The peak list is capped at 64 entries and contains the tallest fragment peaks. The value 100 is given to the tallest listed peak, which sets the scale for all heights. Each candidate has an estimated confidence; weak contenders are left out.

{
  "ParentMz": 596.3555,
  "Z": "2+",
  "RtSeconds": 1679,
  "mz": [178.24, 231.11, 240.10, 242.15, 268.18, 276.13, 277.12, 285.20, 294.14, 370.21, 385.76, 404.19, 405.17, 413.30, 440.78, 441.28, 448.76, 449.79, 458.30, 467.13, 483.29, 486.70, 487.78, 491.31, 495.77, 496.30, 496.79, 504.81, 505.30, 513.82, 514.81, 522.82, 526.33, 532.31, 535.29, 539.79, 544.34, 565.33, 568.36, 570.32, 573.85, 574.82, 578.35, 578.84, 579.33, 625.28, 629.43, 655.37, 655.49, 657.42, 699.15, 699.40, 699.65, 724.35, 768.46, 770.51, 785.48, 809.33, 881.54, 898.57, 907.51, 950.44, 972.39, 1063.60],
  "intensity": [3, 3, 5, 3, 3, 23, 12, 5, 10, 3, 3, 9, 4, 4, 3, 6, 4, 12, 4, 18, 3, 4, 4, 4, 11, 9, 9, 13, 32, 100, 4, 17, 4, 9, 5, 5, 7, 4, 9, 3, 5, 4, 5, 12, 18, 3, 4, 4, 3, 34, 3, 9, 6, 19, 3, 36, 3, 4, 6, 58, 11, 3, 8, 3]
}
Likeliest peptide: KRKMILQQF
Confidence: firm
Mass error: +0.6 ppm | Protein: DNA replication licensing factor MCM2 (MCM2, P49736) | Species: Homo sapiens | Observed mass: 1190.696 Da | Order not fixed by the main ion series: none
Identified fragments: 513.82 is b8(2+), 898.57 is b7, 770.51 is b6, 657.42 is b5, 505.30 is b8-NH3(2+), 276.13 is y2-H2O, 504.81 is b8-H2O(2+), 277.12 is y2-NH3, 449.79 is b7(2+), 907.51 is y7, 294.14 is y2, 532.31 is y8(2+), 404.19 is y3-H2O, 544.34 is b4, 881.54 is b7-NH3, 441.28 is b7-NH3(2+), 285.20 is b2, 535.29 is y4, 629.43 is a5, 405.17 is y3-NH3, 526.33 is b4-H2O, 413.30 is b3, 370.21 is internal LQQ, 385.76 is b6(2+), 242.15 is internal LQ, 1063.60 is y8, 268.18 is b2-NH3, 483.29 is internal ILQQ, 440.78 is b7-H2O(2+)

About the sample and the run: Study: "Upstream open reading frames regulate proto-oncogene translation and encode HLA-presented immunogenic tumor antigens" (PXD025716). The origin of the sample is Homo sapiens. No protease was used to prepare these peptides. Fragmentation technique: CID.